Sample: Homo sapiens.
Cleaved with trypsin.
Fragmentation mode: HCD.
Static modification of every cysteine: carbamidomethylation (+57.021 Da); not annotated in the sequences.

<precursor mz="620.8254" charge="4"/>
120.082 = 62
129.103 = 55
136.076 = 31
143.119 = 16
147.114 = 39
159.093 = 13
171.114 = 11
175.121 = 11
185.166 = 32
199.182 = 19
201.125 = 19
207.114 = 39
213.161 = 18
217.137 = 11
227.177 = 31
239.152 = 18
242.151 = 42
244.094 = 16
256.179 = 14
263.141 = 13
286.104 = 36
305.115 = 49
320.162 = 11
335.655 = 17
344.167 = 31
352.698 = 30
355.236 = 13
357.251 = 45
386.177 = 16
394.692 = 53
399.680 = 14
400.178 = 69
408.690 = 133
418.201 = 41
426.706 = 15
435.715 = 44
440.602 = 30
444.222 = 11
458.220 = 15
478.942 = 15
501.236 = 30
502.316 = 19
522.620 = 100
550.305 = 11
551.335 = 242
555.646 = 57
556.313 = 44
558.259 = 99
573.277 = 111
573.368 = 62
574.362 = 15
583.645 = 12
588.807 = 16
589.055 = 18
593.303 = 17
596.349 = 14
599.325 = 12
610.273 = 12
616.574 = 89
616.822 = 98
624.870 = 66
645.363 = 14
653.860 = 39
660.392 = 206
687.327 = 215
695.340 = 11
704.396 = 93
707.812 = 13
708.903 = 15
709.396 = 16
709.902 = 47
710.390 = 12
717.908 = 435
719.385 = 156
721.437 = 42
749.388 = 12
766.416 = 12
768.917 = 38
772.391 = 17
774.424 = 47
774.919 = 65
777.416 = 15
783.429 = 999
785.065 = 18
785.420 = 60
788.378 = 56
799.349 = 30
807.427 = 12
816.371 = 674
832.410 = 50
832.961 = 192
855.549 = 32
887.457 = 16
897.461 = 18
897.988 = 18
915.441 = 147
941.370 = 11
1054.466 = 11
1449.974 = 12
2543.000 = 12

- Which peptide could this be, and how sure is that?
  VRMADNEVMDAFRKIMAARQK - very high, 99%

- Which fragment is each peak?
  120.082 → immonium F
129.103 → y1-H2O
147.114 → y1
239.152 → b2-NH3
244.094 → int. NE
256.179 → b2
335.655 → b6-NH3++
344.167 → b6++
352.698 → y6++
399.680 → b7-H2O++
400.178 → b7-NH3++
408.690 → b7++
440.602 → y11+++
458.220 → b8++
478.942 → y12+++
502.316 → y4
522.620 → y13+++
551.335 → y9++
555.646 → y14+++
573.277 → b5
616.574 → parent-NH3++++
616.822 → parent-NH3++++ M+1
624.870 → y10++
660.392 → y11++
687.327 → b6
704.396 → y6
708.903 → y12-H2O++
709.396 → y12-NH3++
717.908 → y12++
774.424 → y13-H2O++
774.919 → y13-NH3++
783.429 → y13++
788.378 → a7
799.349 → b7-NH3
816.371 → b7
832.410 → b14++
832.961 → y14++
915.441 → b8

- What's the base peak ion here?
  mz=783.429; ion=y13++; description=the last 13 residues (MDAFRKIMAARQK), charge 2+

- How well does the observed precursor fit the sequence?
  A theoretical m/z of 620.8225 puts the error at +4.6 ppm.

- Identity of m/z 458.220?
  The peak at m/z 458.220 belongs to b8++, i.e. the first 8 residues (VRMADNEV), charge 2+.

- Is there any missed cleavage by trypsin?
  4 missed: after R2, R13, K14 and R19.